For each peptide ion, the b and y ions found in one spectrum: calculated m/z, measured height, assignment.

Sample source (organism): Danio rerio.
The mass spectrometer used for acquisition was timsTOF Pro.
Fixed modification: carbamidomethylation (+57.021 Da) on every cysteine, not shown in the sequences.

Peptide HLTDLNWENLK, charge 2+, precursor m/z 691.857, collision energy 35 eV
251.150 / 67 (b2+), 260.197 / 275 (y2+), 352.198 / 235 (b3+),
374.240 / 148 (y3+), 467.225 / 349 (b4+), 503.282 / 369 (y4+),
580.309 / 570 (b5+), 689.362 / 74 (y5+), 694.352 / 315 (b6+),
803.405 / 382 (y6+), 880.431 / 74 (b7+), 916.489 / 288 (y7+),
1009.474 / 228 (b8+), 1031.516 / 67 (y8+), 1123.517 / 738 (b9+),
1132.563 / 999 (y9+), 1236.601 / 67 (b10+), 1245.647 / 543 (y10+)

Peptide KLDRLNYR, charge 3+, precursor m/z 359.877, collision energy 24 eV
338.182 / 222 (y2+), 357.213 / 148 (b3+), 361.209 / 379 (y5++),
418.722 / 837 (y6++), 452.225 / 164 (y3+), 452.256 / 166 (b7++),
475.264 / 999 (y7++), 513.314 / 121 (b4+), 565.309 / 158 (y4+),
836.437 / 21 (y6+)

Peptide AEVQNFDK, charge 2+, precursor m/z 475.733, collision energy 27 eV
201.087 / 386 (b2+), 262.140 / 199 (y2+), 300.155 / 138 (b3+),
409.208 / 370 (y3+), 428.214 / 397 (b4+), 523.251 / 745 (y4+),
542.257 / 221 (b5+), 651.310 / 955 (y5+), 689.325 / 182 (b6+),
750.378 / 999 (y6+), 879.421 / 292 (y7+)

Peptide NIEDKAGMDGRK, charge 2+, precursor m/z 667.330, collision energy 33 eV
228.134 / 281 (b2+), 357.177 / 288 (b3+), 360.235 / 722 (y3+),
472.204 / 195 (b4+), 475.262 / 109 (y4+), 600.299 / 217 (b5+),
606.303 / 266 (y5+), 663.324 / 977 (y6+), 671.336 / 299 (b6+),
728.357 / 94 (b7+), 734.361 / 999 (y7+), 859.398 / 45 (b8+),
862.456 / 86 (y8+), 974.425 / 142 (b9+), 977.483 / 284 (y9+),
1031.446 / 49 (b10+), 1106.526 / 161 (y10+)

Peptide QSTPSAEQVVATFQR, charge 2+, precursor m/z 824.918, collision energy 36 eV
216.098 / 168 (b2+), 303.178 / 488 (y2+), 317.146 / 999 (b3+),
414.198 / 320 (b4+), 450.246 / 732 (y3+), 501.230 / 69 (b5+),
551.294 / 191 (y4+), 572.267 / 160 (b6+), 622.331 / 801 (y5+),
701.310 / 160 (b7+), 721.399 / 579 (y6+), 820.468 / 282 (y7+),
829.369 / 290 (b8+), 928.437 / 191 (b9+), 948.526 / 267 (y8+),
1027.505 / 153 (b10+), 1077.569 / 320 (y9+), 1098.543 / 76 (b11+),
1148.606 / 381 (y10+), 1199.590 / 69 (b12+), 1235.638 / 69 (y11+),
1332.691 / 69 (y12+)

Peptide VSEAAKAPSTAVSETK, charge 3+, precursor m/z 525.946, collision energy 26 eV
248.160 / 715 (y2+), 282.155 / 589 (y5++), 316.150 / 494 (b3+),
329.182 / 558 (b7++), 368.198 / 410 (y7++), 377.203 / 400 (y3+),
387.187 / 305 (b4+), 421.224 / 431 (b9++), 458.225 / 368 (b5+),
460.240 / 599 (y9++), 464.235 / 999 (y4+), 495.759 / 410 (y10++),
507.267 / 820 (b11++), 559.806 / 95 (y11++), 563.304 / 505 (y5+),
586.320 / 189 (b6+), 595.325 / 358 (y12++), 630.843 / 873 (y13++),
634.341 / 558 (y6+), 657.357 / 641 (b7+), 695.365 / 662 (y14++),
735.388 / 558 (y7+), 738.881 / 641 (y15++), 754.409 / 95 (b8+),
822.420 / 210 (y8+), 841.441 / 442 (b9+), 919.473 / 273 (y9+),
942.489 / 358 (b10+), 990.510 / 252 (y10+), 1013.526 / 294 (b11+),
1118.605 / 252 (y11+)

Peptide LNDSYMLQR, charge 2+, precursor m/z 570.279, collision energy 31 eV
228.134 / 202 (b2+), 303.178 / 171 (y2+), 343.161 / 183 (b3+),
416.262 / 461 (y3+), 430.193 / 576 (b4+), 547.302 / 917 (y4+),
710.365 / 999 (y5+), 724.297 / 202 (b6+), 797.397 / 696 (y6+),
912.424 / 487 (y7+), 1026.467 / 335 (y8+)

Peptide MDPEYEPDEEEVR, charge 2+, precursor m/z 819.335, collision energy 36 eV
175.119 / 123 (y1+), 247.075 / 588 (b2+), 274.187 / 287 (y2+),
344.127 / 657 (b3+), 403.230 / 315 (y3+), 473.170 / 999 (b4+),
532.273 / 643 (y4+), 636.233 / 725 (b5+), 661.315 / 520 (y5+),
765.276 / 287 (b6+), 776.342 / 410 (y6+), 862.329 / 274 (b7+),
873.395 / 835 (y7+), 1002.437 / 698 (y8+), 1106.398 / 137 (b9+),
1165.501 / 260 (y9+), 1294.543 / 410 (y10+), 1391.596 / 370 (y11+),
1506.623 / 329 (y12+)